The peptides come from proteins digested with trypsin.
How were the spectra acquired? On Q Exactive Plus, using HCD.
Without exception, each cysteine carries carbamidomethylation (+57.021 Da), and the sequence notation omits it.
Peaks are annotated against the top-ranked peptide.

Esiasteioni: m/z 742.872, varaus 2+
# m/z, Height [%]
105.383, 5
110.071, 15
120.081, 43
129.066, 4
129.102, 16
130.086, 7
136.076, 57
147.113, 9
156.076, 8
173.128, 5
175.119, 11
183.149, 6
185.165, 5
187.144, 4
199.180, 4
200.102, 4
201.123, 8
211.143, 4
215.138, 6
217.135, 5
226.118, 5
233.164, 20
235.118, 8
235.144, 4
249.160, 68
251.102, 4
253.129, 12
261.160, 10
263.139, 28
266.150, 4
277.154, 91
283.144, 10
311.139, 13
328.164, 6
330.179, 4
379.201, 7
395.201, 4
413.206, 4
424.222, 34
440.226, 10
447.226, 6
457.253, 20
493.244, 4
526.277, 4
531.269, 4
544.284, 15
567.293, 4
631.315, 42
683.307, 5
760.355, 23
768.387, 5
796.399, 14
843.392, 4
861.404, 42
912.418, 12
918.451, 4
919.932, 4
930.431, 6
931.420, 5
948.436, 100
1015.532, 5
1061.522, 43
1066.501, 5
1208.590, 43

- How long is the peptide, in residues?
  Its length is 13 residues.

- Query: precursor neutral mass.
  The m/z less the proton mass (1.00728), all multiplied by 2, is 1483.729 Da.

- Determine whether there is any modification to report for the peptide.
  No, there is none to report.

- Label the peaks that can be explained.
  120.081  Imm-F
136.076  Imm-Y
173.128  int. LS-CO
175.119  y_1
201.123  int. LS
226.118  int. PQ
233.164  int. FL-CO
249.160  a_2
261.160  int. FL
277.154  b_2
283.144  int. YF-CO
311.139  int. YF
424.222  b_3
440.226  y_4-NH3
457.253  y_4
526.277  y_5-H2O
531.269  y_10^2
544.284  y_5
631.315  y_6
760.355  y_7
843.392  y_8-H2O
861.404  y_8
930.431  y_9-H2O
948.436  y_9
1061.522  y_10
1208.590  y_11

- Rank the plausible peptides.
  IYFLSTESSPQGR (0.99)